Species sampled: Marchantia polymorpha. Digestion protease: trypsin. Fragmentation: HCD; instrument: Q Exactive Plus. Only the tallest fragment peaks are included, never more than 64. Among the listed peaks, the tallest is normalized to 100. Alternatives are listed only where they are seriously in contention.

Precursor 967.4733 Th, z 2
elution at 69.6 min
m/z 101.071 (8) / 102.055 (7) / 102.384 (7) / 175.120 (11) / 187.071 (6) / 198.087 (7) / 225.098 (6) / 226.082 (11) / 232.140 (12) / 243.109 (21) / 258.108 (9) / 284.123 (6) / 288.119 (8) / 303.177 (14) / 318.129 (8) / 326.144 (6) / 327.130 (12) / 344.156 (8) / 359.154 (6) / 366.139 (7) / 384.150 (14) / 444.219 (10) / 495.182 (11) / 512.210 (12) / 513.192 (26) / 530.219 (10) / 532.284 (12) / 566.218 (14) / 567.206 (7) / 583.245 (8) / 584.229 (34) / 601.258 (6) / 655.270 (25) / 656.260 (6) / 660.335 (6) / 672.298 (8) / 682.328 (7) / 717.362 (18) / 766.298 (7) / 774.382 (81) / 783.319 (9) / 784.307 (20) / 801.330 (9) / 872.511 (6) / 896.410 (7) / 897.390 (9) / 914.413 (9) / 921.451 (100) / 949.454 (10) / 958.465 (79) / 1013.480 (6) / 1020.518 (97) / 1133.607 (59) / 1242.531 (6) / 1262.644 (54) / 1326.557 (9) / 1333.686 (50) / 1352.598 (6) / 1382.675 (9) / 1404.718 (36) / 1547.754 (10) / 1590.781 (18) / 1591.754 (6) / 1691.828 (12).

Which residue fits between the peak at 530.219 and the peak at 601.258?
For a gap of 71.039, the match is alanine (A), with residue mass 71.037.

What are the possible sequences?
QNTGEAAEIVFGGQTQAGR (prob. 99%)

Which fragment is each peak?
175.120 [y1], 232.140 [y2], 303.177 [y3], 532.284 [y5], 660.335 [y6], 717.362 [y7], 774.382 [y8], 921.451 [y9], 1020.518 [y10], 1133.607 [y11], 1262.644 [y12], 1333.686 [y13], 1404.718 [y14], 1590.781 [y16], 1691.828 [y17], 243.109 [b2], 344.156 [b3], 530.219 [b5], 601.258 [b6], 672.298 [b7], 801.330 [b8], 914.413 [b9], 1013.480 [b10], 225.098 [b2-H2O], 226.082 [b2-NH3], 326.144 [b3-H2O], 327.130 [b3-NH3], 384.150 [b4-NH3], 512.210 [b5-H2O], 513.192 [b5-NH3], 583.245 [b6-H2O], 584.229 [b6-NH3], 655.270 [b7-NH3], 783.319 [b8-H2O], 784.307 [b8-NH3], 896.410 [b9-H2O], 897.390 [b9-NH3], 101.071 [a1], 958.465 [precursor-H2O²⁺], 187.071 [internal-GE], 258.108 [internal-GEA], 288.119 [internal-TGE], 359.154 [internal-TGEA], 102.055 [immonium E]

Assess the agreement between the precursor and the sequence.
The theoretical value, m/z 967.4718, yields a relative error of +1.6 ppm.